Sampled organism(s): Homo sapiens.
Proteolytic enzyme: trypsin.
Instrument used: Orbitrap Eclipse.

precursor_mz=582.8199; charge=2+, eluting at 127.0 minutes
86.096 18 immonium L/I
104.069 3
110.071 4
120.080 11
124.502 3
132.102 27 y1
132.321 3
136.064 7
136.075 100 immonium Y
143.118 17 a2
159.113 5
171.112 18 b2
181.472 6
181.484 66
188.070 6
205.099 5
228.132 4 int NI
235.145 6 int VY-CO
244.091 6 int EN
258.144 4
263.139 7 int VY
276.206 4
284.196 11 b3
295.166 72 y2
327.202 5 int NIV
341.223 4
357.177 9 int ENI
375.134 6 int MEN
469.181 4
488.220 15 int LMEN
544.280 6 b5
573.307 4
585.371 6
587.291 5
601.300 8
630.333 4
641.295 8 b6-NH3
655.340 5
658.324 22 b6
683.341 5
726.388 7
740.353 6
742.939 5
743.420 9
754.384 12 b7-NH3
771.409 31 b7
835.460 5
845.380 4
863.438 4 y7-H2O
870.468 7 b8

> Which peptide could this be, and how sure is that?
AVLMENIVYL
P(correct): 0.99
Could also be: none

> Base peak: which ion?
At m/z 136.075 the ion is immonium Y, which denotes the immonium ion of tyrosine.

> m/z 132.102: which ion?
That's y1 at m/z 132.102, in other words the last residue (L), charge 1+.

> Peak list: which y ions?
y1 and y2.